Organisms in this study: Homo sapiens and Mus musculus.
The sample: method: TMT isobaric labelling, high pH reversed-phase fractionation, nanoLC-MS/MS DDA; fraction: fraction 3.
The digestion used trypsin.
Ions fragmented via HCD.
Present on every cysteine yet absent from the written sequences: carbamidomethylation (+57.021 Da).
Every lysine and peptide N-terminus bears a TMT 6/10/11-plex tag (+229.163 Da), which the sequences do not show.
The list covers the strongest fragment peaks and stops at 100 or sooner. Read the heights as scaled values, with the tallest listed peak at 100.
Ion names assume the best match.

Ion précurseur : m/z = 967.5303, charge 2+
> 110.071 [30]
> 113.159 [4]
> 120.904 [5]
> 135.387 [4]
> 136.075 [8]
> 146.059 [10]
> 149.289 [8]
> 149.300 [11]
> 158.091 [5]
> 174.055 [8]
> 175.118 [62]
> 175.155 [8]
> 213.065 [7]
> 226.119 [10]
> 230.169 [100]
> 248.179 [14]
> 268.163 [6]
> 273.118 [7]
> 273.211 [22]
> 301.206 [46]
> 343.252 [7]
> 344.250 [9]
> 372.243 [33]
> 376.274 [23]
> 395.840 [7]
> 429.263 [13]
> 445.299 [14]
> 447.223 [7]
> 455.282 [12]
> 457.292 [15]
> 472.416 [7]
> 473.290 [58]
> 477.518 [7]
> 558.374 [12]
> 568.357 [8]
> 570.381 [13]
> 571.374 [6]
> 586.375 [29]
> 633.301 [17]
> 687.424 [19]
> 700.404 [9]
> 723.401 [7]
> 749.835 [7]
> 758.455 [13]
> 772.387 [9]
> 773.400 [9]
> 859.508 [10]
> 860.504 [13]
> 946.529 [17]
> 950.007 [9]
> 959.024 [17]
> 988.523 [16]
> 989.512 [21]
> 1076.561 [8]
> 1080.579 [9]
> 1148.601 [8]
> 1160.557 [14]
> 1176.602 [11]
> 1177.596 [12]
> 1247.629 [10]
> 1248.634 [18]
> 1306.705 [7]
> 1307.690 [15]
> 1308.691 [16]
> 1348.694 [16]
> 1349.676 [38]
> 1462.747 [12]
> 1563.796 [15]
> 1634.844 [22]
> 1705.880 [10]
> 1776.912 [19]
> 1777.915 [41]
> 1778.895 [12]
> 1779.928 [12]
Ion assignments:
* 158.091 = y_1-NH3+
* 175.118 = y_1+
* 226.119 = int PGA
* 230.169 = whole tag
* 273.118 = y_2-NH3+
* 273.211 = a_1+
* 301.206 = b_1+
* 344.250 = a_2+
* 372.243 = b_2+
* 445.299 = a_3+
* 455.282 = b_3-H2O+
* 473.290 = b_3+
* 568.357 = b_4-H2O+
* 586.375 = b_4+
* 633.301 = y_5-NH3+
* 687.424 = b_5+
* 758.455 = b_6+
* 773.400 = y_15-NH3++
* 859.508 = b_7+
* 946.529 = b_8+
* 959.024 = prec-NH3++
* 988.523 = y_9+
* 1176.602 = y_11+
* 1177.596 = y_11+ isotope
* 1247.629 = y_12+
* 1348.694 = y_13+
First choice: AATITATSPGALW(kyn)GLDR (confidence 80%)
Measured neutral mass: 1933.046 Da